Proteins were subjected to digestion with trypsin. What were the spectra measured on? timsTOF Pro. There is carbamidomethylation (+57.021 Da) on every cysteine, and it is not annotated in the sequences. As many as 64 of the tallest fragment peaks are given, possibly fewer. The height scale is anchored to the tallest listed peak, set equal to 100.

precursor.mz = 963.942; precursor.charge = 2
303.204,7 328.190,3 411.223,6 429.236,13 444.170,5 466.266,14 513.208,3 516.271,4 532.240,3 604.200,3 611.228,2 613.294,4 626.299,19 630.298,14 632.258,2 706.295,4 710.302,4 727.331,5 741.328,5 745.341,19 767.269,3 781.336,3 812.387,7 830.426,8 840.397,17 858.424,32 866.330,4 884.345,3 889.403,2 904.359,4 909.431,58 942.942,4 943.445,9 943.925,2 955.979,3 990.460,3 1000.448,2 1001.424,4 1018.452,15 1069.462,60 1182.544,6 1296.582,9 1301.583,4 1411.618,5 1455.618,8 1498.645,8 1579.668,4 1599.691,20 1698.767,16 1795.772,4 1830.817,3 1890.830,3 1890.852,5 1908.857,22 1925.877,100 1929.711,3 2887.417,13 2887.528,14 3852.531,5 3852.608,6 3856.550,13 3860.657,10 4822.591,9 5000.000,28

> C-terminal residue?
Lysine (K).

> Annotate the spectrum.
303.20 -> y3, 466.27 -> y4, 626.30 -> y5, 812.39 -> y6, 909.43 -> y7, 1069.46 -> y8, 1182.54 -> y9, 1296.58 -> y10, 1411.62 -> y11, 1498.65 -> y12, 1599.69 -> y13, 1698.77 -> y14, 328.19 -> b3, 429.24 -> b4, 516.27 -> b5, 745.34 -> b7, 858.42 -> b8, 1018.45 -> b9, 1301.58 -> b11, 1795.77 -> y15-H2O, 411.22 -> b4-H2O, 613.29 -> b6-H2O, 727.33 -> b7-H2O, 840.40 -> b8-H2O, 1000.45 -> b9-H2O, 1001.42 -> b9-NH3, 830.43 -> a8, 990.46 -> a9, 444.17 -> internal CPW, 604.20 -> internal CPWC

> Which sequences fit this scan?
IDVTSDNICPWCYVGK - 99%

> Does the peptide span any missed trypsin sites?
Zero.

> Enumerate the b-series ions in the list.
b3, b4, b5, b7, b8, b9 and b11.

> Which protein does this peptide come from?
DSBA-like thioredoxin domain-containing protein (EDS130_LOCUS30600, A0A815DFD7, Adineta ricciae), residues 12 to 27.

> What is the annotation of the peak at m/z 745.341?
The peak at m/z 745.341 comes from b7, that is, the first 7 residues (IDVTSDN), charge 1+.